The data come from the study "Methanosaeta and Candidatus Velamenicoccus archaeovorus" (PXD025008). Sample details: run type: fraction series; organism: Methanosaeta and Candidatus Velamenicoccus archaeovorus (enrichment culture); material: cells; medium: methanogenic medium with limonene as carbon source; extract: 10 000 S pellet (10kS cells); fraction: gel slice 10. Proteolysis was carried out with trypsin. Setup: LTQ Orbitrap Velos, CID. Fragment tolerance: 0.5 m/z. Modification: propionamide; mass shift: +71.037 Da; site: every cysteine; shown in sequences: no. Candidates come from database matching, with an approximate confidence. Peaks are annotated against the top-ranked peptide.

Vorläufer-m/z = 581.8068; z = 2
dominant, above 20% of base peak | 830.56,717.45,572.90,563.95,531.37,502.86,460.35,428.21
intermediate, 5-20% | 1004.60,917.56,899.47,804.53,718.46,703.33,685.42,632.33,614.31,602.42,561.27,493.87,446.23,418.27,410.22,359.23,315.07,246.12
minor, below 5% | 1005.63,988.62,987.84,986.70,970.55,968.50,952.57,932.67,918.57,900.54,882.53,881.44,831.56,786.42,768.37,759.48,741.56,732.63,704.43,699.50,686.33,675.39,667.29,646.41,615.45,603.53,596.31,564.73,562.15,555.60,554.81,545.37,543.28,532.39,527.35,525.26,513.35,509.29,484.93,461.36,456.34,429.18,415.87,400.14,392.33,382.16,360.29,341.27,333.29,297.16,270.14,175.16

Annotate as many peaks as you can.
{"460.35": "y4+", "531.37": "y5+ +A", "602.42": "y6+ +A", "717.45": "y7+ +D", "830.56": "y8+ +I", "415.87": "y8++", "917.56": "y9+ +S", "1004.60": "y10+ +S", "502.86": "y10++", "333.29": "b4+", "446.23": "b5+ +I", "561.27": "b6+ +D", "632.33": "b7+ +A", "703.33": "b8+ +A", "804.53": "b9+ +T", "988.62": "b11+ +LA", "699.50": "y7-H2O+", "493.87": "y10-H2O++", "315.07": "b4-H2O+", "428.21": "b5-H2O+", "543.28": "b6-H2O+", "614.31": "b7-H2O+", "685.42": "b8-H2O+", "786.42": "b9-H2O+", "899.47": "b10-H2O+", "970.55": "b11-H2O+", "418.27": "a5+", "246.12": "b3+ or y2+", "359.23": "y3+ or y7++", "572.90": "prec-H2O++", "429.18": "b5-H2O+ isotope", "461.36": "y4+ isotope", "532.39": "y5+ isotope", "562.15": "b6+ isotope", "603.53": "y6+ isotope", "615.45": "b7-H2O+ isotope", "686.33": "b8-H2O+ isotope", "704.43": "b8+ isotope", "718.46": "y7+ isotope", "831.56": "y8+ isotope", "918.57": "y9+ isotope", "1005.63": "y10+ isotope"}

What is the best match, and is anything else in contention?
SASSIDAATLAR (99%)

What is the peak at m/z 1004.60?
The peak at m/z 1004.60 belongs to y10+, i.e. the last 10 residues (SSIDAATLAR), charge 1+.